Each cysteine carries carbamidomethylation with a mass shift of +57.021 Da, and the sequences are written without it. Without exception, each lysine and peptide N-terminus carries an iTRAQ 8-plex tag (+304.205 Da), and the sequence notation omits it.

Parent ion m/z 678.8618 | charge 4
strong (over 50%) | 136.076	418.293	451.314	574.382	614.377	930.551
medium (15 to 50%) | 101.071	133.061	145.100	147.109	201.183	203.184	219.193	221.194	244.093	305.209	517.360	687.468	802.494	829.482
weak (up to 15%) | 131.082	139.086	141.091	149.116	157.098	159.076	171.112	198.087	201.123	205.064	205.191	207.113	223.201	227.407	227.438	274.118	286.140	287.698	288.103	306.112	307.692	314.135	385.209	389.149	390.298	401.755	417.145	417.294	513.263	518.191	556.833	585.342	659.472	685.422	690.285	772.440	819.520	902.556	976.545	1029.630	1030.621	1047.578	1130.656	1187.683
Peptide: IVGLDQVTGM[Oxidation]TETAFGSAYK
Estimated confidence: very high
Elemental formula: C106[13C]14H194N28[15N]2O38S
Calculated monoisotopic mass: 2711.4301 Da
Error: -4.4 ppm
Cleavages seen: 16 of 19
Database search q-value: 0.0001
Observed mass: 2711.418 Da
Order not fixed by the main ion series: M10-T13
Interpreted peaks: immonium Q (101.071); internal TG-CO (131.082); immonium Y (136.076); internal VG (157.098); internal TG (159.076); internal GL (171.112); internal VT (201.123); internal GM[Oxidation] (205.064); internal DQ (244.093); internal GLD (286.140); tag ion (305.209); internal TGM[Oxidation] (306.112); y2²⁺ (307.692); internal VGLD (385.209); a1 (390.298); b1 (418.293); y1 (451.314); b2 (517.360); b3 (574.382); y2 (614.377); a4 (659.472); y3 (685.422); b4 (687.468); y4 (772.440); b5 (802.494); y5 (829.482); a6 (902.556); b6 (930.551); y6 (976.545); b7 (1029.630); y7 (1047.578); b8 (1130.656); b9 (1187.683)

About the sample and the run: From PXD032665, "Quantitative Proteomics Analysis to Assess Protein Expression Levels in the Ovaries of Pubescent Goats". Organism(s): Capra hircus. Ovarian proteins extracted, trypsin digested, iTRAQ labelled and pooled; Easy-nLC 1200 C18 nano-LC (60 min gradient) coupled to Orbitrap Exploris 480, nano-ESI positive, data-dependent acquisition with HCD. The sample: strain: Anhui white goat; material: ovary; itraq mix: prepubertal and pubertal ovaries. Digestion protease: trypsin.